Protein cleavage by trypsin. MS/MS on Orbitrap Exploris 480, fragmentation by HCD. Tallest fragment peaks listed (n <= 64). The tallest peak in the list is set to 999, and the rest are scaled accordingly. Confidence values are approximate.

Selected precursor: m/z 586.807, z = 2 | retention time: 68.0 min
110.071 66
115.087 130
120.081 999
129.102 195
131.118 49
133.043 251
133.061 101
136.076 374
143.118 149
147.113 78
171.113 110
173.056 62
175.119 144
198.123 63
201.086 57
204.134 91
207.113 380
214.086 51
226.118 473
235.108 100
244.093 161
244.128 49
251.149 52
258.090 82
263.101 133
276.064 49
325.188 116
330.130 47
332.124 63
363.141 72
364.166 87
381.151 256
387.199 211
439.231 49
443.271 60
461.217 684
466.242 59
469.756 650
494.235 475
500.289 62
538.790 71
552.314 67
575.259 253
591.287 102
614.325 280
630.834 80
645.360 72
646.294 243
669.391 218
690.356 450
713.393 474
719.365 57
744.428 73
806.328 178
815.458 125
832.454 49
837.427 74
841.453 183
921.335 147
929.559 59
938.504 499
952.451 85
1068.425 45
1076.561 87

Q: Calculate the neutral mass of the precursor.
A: The expression (m/z − 1.00728) × 2 evaluates to 1171.599 Da.

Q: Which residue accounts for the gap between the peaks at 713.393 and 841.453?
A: Peak-to-peak difference 128.060; matches glutamine (Q), residue mass 128.059.

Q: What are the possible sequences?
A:
1. AYPQVNIPDR [very strong]

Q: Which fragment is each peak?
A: 175.119 [y1], 387.199 [y3], 614.325 [y5], 713.393 [y6], 841.453 [y7], 938.504 [y8], 469.756 [y8^2], 235.108 [b2], 207.113 [a2], 325.188 [internal-PQV], 439.231 [internal-PQVN], 552.314 [internal-PQVNI], 136.076 [Imm-Y]
Likely also present: NEHLPVFDC[Carbamidomethyl]ANPC[Carbamidomethyl]GK, 3+, precursor 586.59. Ions: 147.113 [y1], 204.134 [y2], 244.093 [b2], 364.166 [y3], 381.151 [b3], 461.217 [y4], 494.235 [b4], 575.259 [y5], 591.287 [b5], 646.294 [y6], 690.356 [b6], 806.328 [y7], 837.427 [b7], 952.451 [b8], 1068.425 [y9]